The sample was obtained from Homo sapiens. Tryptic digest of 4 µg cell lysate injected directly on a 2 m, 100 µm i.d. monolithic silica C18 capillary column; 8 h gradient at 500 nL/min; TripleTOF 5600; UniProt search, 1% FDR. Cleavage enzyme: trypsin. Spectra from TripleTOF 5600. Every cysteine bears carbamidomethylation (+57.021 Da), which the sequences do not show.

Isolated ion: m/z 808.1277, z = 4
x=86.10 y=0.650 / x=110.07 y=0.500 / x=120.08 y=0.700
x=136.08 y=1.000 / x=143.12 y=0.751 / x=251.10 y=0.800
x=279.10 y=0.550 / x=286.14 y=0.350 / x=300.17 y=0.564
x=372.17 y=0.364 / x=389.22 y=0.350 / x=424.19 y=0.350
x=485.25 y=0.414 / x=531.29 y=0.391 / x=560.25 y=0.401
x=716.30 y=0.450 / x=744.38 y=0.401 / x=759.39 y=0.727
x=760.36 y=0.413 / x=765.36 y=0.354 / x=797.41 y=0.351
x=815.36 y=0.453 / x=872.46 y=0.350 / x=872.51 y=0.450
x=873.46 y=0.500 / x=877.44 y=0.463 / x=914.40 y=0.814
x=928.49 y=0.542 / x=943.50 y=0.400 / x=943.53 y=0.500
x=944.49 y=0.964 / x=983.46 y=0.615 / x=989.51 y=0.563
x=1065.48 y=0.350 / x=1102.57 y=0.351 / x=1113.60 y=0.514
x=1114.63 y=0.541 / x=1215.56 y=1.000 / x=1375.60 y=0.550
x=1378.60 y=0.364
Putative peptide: DYLGQWLLIYFGFTHCPDVCPEELEK
Match confidence: low, 60%
Not ruled out: anything else (low, 40%)
Neutral mass: 3228.482 Da
Assignments: 136.08 Y immonium, 1215.56 y10, 251.10 a2, 120.08 F immonium, 86.10 L/I immonium, 989.51 b8, 279.10 b2, 1375.60 y11, 110.07 H immonium, 485.25 LGQW internal, 744.38 y6, 1102.57 b9